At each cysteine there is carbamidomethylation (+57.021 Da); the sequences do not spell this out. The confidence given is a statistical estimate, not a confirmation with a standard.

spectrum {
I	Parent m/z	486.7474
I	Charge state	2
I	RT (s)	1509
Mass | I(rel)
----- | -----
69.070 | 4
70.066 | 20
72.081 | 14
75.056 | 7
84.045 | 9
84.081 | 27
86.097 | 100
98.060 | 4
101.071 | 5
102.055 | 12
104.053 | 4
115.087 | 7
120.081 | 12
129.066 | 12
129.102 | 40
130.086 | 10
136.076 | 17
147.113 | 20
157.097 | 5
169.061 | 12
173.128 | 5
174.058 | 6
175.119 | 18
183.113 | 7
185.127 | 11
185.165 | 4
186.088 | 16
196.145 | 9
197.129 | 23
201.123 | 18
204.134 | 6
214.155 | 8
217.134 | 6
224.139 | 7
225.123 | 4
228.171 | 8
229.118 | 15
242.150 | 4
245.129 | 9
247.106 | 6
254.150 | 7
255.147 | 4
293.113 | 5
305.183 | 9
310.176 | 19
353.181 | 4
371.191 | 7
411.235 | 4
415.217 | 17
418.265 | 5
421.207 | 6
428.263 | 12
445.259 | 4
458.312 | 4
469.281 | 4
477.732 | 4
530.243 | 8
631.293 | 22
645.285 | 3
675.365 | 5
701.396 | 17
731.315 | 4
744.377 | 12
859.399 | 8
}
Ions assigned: 84.045 E-H2O immonium, 86.097 L/I immonium, 102.055 E immonium, 185.127 y1, 201.123 a2, 229.118 b2, 415.217 y3, 530.243 y4, 631.293 y5, 744.377 y6, 859.399 y7
Putative peptide: IDITDTER[+10.0083]
Conf.: 99%
Runners-up: none
PTMs: a heavy SILAC label on R8 | Calculated monoisotopic mass: 971.4799 Da | Cleavages seen: 6 of 7 | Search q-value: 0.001 | From protein: Cadherin-related family member 1 (Cdhr1, Q8VHP6) | Residues: 675-682 | Species: Mus musculus | Neutral mass: 971.480 Da

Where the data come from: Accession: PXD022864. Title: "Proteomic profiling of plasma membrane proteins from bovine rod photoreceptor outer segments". The study's record names Bos taurus and Mus musculus. Sample details: material: retina serial section; section number: 6. Peptides were generated by digestion with trypsin. Instrument: Q Exactive HF (fragmentation by HCD).